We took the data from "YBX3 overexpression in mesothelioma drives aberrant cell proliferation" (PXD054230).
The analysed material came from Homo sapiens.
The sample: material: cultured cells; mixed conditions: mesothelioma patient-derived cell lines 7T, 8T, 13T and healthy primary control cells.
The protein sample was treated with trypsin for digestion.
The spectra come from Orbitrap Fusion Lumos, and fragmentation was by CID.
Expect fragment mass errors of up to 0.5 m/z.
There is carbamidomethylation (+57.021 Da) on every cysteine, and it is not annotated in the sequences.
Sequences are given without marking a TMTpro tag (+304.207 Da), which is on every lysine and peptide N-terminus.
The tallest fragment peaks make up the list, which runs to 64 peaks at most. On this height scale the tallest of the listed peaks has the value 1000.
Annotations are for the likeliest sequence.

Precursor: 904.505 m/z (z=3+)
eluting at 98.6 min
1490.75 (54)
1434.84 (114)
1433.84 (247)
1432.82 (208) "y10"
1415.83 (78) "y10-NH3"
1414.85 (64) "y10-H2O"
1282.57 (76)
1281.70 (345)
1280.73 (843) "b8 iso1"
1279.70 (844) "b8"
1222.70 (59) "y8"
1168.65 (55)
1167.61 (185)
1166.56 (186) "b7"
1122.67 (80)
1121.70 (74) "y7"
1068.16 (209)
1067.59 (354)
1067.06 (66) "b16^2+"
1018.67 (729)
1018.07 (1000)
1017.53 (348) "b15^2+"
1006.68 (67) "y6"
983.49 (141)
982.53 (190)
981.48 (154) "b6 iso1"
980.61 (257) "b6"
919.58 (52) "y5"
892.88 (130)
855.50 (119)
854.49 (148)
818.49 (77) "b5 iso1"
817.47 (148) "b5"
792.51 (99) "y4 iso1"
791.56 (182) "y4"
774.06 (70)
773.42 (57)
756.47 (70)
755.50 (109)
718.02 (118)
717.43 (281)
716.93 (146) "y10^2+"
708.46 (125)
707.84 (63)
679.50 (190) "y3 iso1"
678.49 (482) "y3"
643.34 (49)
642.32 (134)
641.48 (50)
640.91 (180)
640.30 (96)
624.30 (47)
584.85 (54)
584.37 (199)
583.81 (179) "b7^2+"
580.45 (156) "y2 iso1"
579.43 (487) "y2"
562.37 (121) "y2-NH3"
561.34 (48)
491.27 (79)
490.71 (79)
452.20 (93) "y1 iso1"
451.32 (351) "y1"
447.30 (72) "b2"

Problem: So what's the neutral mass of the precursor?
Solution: 2710.493 Da, which is the difference m/z − 1.00728 multiplied by 3.

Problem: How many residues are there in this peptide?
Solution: The peptide is 18 residues long.

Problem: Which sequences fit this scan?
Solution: AAPCIYWLPLTDSQIVQK
How sure: high, 99%

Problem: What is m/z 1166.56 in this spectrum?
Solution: m/z 1166.56 is b7: the first 7 residues (AAPCIYW), charge 1+.

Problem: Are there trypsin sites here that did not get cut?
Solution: No.